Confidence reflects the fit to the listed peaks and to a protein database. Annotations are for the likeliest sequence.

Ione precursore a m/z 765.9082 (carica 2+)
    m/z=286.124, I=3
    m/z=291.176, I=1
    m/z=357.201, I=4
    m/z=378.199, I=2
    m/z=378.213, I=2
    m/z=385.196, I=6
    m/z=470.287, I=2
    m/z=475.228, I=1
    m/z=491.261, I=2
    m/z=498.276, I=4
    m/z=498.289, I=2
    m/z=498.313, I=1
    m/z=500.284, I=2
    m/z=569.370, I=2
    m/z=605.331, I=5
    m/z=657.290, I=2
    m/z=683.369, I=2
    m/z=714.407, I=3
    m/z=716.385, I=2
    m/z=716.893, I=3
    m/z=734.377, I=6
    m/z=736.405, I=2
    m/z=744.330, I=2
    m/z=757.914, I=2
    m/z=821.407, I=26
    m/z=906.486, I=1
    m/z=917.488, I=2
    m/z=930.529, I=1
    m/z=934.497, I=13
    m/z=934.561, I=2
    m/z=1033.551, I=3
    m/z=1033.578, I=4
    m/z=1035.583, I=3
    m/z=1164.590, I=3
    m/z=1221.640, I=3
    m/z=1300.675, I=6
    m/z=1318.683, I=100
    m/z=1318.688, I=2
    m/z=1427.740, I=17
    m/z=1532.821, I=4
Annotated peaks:
286.124 → internal-PGM
378.199 → y_4
385.196 → internal-PGMV
498.276 → b_5
605.331 → y_6
716.385 → y_14^2
716.893 → y_14^2 iso1
734.377 → y_7
821.407 → y_8
934.497 → y_9
1033.551 → y_10
1164.590 → y_11
1221.640 → y_12
1300.675 → y_13-H2O
1318.683 → y_13
Hits:
#1 VLPGMVLSELNSSGK (confidence 99%)
Modifications: none; Monoisotopic mass: 1529.8123 Da; Error: -6.8 ppm; Intensity explained: 73%; From protein: Ubiquitin carboxyl-terminal hydrolase 2 (UBP2, Q8W4N3); Observed mass: 1529.802 Da

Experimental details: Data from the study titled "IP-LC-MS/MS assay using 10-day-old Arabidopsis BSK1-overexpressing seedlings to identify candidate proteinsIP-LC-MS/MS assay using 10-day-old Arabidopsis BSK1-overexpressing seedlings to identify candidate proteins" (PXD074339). Organism(s): Arabidopsis thaliana. Sample details: material: seedlings; time: 10 days; extract: anti-GFP immunoprecipitation. Digestion: trypsin. Precursors were fragmented using CID; instrument: timsTOF Pro.